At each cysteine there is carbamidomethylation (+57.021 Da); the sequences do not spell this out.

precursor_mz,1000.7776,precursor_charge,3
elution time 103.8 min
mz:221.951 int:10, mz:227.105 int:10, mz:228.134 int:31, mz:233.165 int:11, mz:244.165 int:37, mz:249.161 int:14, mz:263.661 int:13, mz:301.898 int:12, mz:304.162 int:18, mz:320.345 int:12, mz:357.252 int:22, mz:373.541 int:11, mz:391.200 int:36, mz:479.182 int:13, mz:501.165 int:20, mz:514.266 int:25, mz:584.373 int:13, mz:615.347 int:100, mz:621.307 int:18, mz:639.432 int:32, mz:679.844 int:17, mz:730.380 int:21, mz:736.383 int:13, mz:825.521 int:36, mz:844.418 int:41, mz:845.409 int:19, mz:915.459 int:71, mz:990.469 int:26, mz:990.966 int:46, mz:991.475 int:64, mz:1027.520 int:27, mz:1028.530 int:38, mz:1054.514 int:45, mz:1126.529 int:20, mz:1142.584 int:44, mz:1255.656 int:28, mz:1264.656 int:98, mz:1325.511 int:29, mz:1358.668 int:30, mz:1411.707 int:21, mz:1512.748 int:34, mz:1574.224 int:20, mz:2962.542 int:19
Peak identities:
ion	m/z
y2	304.162
y5	615.347
y6	730.380
y7	844.418
y8	915.459
y9	1028.530
y10	1142.584
y11	1255.656
b4	479.182
b12	1325.511
Rank 1: SDFEENGSMDNVCLFLNLANDPTIER
Reliability: good, 90%
PTMs: only the fixed ones
Molecular formula: C126H194N34O47S2
Explained intensity: 32%
Protein: V-type proton ATPase subunit B, brain isoform (Atp6v1b2, P62814)
Protein positions: 246-271
Species: Mus musculus
Precursor neutral mass: 2999.311 Da
Residues the ladder does not order: S1-E4, E5-V12, C13-F15, P22-I24, E25-R26

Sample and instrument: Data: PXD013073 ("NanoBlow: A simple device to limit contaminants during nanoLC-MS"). The sample under study is from Mus musculus. The peptides result from digestion with trypsin. Instrument: Q Exactive (fragmentation by HCD).